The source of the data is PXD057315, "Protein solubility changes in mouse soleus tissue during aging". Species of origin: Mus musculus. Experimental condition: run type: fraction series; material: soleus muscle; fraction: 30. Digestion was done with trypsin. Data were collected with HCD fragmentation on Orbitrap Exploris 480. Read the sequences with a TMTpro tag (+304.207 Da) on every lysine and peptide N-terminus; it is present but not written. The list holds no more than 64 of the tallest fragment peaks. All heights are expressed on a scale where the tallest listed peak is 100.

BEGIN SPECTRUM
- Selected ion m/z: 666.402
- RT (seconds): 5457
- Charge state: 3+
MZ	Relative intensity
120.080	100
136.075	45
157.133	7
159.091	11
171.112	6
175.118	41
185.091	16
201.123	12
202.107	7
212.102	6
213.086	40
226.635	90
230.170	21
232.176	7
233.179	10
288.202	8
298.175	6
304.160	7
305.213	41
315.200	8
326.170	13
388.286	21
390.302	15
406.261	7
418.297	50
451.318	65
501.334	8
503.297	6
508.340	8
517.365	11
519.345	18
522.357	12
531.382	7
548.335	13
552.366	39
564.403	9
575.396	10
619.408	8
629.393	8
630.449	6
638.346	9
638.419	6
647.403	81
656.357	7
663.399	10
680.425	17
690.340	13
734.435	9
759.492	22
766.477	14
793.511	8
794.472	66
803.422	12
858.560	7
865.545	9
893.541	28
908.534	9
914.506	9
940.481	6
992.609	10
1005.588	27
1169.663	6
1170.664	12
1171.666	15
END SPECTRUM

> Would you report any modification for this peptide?
Nope.

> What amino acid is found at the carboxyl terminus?
Lysine [K].

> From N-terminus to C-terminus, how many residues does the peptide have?
A total of 12 residues.

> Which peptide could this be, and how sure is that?
1. ITQFVVPDLQTK, near certain

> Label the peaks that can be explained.
- imm(F), 120.080
- internal-PD-CO, 185.091
- internal-PD, 213.086
- intact tag, 305.213
- internal-PDL, 326.170
- a1, 390.302
- b1, 418.297
- y1, 451.318
- b2-H2O, 501.334
- y6++, 503.297
- b2, 519.345
- y2, 552.366
- a3, 619.408
- b3-H2O, 629.393
- b3, 647.403
- y3-NH3, 663.399
- y3, 680.425
- a4, 766.477
- y4, 793.511
- b4, 794.472
- a5, 865.545
- b5, 893.541
- y5, 908.534
- b6, 992.609
- y6, 1005.588

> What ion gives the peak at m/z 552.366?
At m/z 552.366: y2, corresponding to the last 2 residues (TK), charge 1+.

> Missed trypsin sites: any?
Missed sites: 0.

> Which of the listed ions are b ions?
b1, b2, b3, b4, b5 and b6.